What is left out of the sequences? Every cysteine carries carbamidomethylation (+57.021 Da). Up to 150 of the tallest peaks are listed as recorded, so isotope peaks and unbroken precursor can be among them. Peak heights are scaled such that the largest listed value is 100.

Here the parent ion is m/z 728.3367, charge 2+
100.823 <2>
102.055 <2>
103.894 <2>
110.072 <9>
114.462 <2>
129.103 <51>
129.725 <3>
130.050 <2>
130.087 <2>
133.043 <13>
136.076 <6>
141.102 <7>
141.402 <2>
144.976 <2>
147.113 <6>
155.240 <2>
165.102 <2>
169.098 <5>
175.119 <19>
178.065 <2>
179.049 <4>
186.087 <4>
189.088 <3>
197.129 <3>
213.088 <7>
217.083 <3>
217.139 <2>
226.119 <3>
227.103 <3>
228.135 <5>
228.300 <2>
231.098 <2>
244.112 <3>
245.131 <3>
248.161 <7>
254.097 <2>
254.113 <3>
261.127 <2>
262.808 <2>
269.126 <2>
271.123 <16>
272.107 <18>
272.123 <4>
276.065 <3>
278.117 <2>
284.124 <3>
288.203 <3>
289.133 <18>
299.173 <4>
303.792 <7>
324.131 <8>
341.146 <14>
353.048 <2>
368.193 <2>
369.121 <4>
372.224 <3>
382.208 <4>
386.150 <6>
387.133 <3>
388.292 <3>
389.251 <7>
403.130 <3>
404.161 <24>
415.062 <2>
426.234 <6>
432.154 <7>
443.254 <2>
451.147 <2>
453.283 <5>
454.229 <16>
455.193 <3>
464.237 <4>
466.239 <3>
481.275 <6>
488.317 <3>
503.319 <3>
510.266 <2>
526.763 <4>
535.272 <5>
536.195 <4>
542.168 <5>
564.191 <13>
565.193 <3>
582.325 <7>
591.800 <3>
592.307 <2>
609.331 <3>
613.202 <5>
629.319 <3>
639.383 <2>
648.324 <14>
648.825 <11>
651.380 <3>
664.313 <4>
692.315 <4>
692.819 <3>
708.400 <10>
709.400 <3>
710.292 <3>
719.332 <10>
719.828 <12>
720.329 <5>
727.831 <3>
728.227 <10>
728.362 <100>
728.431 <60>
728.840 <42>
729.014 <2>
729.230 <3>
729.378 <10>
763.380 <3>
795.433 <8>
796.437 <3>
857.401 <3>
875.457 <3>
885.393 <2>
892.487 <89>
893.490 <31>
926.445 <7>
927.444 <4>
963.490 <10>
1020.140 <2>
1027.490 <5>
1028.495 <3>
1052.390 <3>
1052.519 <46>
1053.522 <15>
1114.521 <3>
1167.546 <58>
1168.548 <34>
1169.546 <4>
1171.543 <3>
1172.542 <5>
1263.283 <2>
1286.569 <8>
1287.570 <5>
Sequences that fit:
1. CKDCPSGYVTLR (prob. 90%)
Elemental formula: C60H98N18O20S2 | Monoisotopic mass: 1454.6646 Da | Bond coverage: 11 of 11 | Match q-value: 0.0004 | Protein: UPF0577 protein KIAA1324-like (LOC116295656, A0A6P8HVN7) | Location: 406-417 | Order not fixed by the main ion series: none
Fragment matches: 175.12: y(1) | 288.20: y(2) | 389.25: y(3) | 488.32: y(4) | 651.38: y(5) | 708.40: y(6) | 795.43: y(7) | 892.49: y(8) | 1052.52: y(9) | 526.76: y(9)++ | 1167.55: y(10) | 648.32: y(11)++ | 289.13: b(2) | 404.16: b(3) | 564.19: b(4) | 372.22: y(3)-NH3 | 875.46: y(8)-NH3 | 271.12: b(2)-H2O | 272.11: b(2)-NH3 | 386.15: b(3)-H2O | 387.13: b(3)-NH3 | 133.04: a(1) | 536.20: a(4) | 719.33: parent-H2O++ | 719.83: parent-NH3++ | 276.07: internal DC | 136.08: Y immonium | 565.19: b(4) isotope | 648.83: y(11)++ isotope | 709.40: y(6) isotope | 720.33: parent-NH3++ isotope | 796.44: y(7) isotope | 893.49: y(8) isotope | 1053.52: y(9) isotope | 1168.55: y(10) isotope | 1169.55: y(10) 2nd isotope
Probable co-eluting peptide: APDGSTYVEASETK [z=2] - 147.11: y(1) | 169.10: b(2) | 248.16: y(2) | 284.12: b(3) | 341.15: b(4) | 464.24: y(4) | 535.27: y(5) | 664.31: y(6) | 763.38: y(7) | 926.45: y(8) | 1027.49: y(9) | 1114.52: y(10) | 1171.54: y(11) | 1286.57: y(12)

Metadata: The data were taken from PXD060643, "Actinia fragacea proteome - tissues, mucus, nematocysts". Sample organism: Actinia fragacea. The sample: extract: SDT buffer protein extract, trypsin digest. For digestion, trypsin was used. Fragment spectra were generated by HCD and measured on Q Exactive HF.